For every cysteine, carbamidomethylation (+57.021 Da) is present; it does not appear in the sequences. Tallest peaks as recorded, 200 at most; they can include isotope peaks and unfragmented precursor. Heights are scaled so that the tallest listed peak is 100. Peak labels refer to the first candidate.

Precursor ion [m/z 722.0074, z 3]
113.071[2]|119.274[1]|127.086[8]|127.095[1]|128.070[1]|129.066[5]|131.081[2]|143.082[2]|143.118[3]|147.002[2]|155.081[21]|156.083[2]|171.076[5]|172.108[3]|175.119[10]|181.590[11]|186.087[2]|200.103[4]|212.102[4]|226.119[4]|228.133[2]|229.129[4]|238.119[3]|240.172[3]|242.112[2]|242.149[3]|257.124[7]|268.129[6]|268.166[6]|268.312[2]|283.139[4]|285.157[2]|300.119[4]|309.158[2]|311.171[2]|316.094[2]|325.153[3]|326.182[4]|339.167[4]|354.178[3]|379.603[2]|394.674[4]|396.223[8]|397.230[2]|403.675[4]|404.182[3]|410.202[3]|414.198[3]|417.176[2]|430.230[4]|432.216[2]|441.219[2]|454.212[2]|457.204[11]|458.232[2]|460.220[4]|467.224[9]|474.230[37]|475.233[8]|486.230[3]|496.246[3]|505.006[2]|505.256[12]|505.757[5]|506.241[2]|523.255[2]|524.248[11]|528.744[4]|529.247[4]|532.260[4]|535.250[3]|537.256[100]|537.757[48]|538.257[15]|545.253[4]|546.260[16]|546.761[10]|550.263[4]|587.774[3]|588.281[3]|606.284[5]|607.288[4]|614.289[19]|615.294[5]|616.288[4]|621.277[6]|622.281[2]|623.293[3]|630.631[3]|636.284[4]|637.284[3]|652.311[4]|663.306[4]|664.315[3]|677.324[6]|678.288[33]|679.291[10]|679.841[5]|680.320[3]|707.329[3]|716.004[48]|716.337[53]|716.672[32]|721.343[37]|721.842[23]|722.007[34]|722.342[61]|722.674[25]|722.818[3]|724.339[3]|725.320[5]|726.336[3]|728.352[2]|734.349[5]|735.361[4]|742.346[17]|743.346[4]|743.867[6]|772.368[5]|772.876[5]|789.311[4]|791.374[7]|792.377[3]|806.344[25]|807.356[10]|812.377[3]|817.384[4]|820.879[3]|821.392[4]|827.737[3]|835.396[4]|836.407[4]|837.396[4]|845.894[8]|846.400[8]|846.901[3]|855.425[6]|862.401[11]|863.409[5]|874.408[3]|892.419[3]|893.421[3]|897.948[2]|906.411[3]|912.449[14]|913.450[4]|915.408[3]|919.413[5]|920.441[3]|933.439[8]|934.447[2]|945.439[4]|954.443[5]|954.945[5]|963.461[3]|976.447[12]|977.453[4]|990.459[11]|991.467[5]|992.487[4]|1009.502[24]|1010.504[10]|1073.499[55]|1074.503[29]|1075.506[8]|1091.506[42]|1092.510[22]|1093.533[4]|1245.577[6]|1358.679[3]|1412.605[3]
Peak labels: 175.119 is y1 +R | 474.230 is y4 +P[+15.9949]GE | 621.277 is y5 +M[+15.9949] | 678.288 is y6 +G | 806.344 is y7 +Q | 403.675 is y7++ | 919.413 is y8 +L | 460.220 is y8++ | 976.447 is y9 +G | 1073.499 is y10 +P | 537.256 is y10++ | 587.774 is y11++ +T | 616.288 is y12++ +G | 772.368 is y16++ | 820.879 is y17++ +P | 954.443 is y20++ +PP[+15.9949]G | 129.066 is b2 +GA | 200.103 is b3 +A | 257.124 is b4 +G | 354.178 is b5 +P | 467.224 is b6 +P[+15.9949] | 524.248 is b7 +G | 734.349 is b9 +PP[+15.9949] | 791.374 is b10 +G | 862.401 is b11 +A | 933.439 is b12 +A | 990.459 is b13 +G | 1091.506 is b14 +T | 1245.577 is b16 +PG | 1358.679 is b17 +L | 457.204 is y4-NH3 | 614.289 is y6-CH4SO | 742.346 is y7-CH4SO | 789.311 is y7-NH3 | 394.674 is y7-H2O++ | 855.425 is y8-CH4SO | 912.449 is y9-CH4SO | 1009.502 is y10-CH4SO | 505.256 is y10-CH4SO++ | 528.744 is y10-NH3++ | 707.329 is y15-NH3++ | 812.377 is y17-NH3++ | 945.439 is y20-H2O++ | 506.241 is b7-H2O | 172.108 is a3 | 229.129 is a4 | 326.182 is a5 | 716.004 is parent-H2O+++ | 722.007 is parent+++ | 127.086 is GP-CO internal | 143.082 is AA internal | 155.081 is GP internal | 171.076 is P[+15.9949]G internal | 186.087 is QG internal | 226.119 is AGP internal | 242.112 is P[+15.9949]GA internal | 242.149 is LQ internal | 268.129 is GPP[+15.9949] internal | 268.166 is PGL internal | 300.119 is P[+15.9949]GE internal | 325.153 is GPP[+15.9949]G internal | 339.167 is AGPP[+15.9949] internal | 396.223 is PGLQ internal | 410.202 is PP[+15.9949]GAA internal | 535.250 is PP[+15.9949]GPP[+15.9949]G internal | 156.083 is GP internal M+1 | 397.230 is PGLQ internal M+1 | 475.233 is y4 M+1 | 505.757 is y10-CH4SO++ M+1 | 529.247 is y10-NH3++ M+1 | 537.757 is y10++ M+1 | 538.257 is y10++ M+2 | 615.294 is y6-CH4SO M+1 | 622.281 is y5 M+1 | 679.291 is y6 M+1 | 716.337 is parent-H2O+++ M+1 | 716.672 is parent-H2O+++ M+2 | 722.342 is parent+++ M+1 | 722.674 is parent+++ M+2 | 743.346 is y7-CH4SO M+1 | 772.876 is y16++ M+1 | 792.377 is b10 M+1 | 863.409 is b11 M+1 | 913.450 is y9-CH4SO M+1 | 934.447 is b12 M+1 | 954.945 is y20++ M+1 | 977.453 is y9 M+1 | 991.467 is b13 M+1 | 1010.504 is y10-CH4SO M+1 | 1074.503 is y10 M+1 | 1075.506 is y10 M+2 | 1092.510 is b14 M+1
Peptide: GAAGPP[+15.9949]GPP[+15.9949]GAAGTPGLQGM[+15.9949]P[+15.9949]GER
Confidence: fair, 70%
Other possibilities: none of these (speculative, 30%)
Measured neutral mass: 2163.000 Da

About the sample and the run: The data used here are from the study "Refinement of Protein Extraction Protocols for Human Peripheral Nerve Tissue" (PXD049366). This sample is of Homo sapiens origin. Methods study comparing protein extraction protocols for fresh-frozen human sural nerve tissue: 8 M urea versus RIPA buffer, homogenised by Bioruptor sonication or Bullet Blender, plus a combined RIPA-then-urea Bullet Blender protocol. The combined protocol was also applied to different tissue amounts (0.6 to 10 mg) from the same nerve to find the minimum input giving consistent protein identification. Recorded for this sample: material: sural nerve tissue, fresh frozen; extract: 8 M urea, Bioruptor sonication. Digest: trypsin. These are HCD spectra acquired on Orbitrap Eclipse.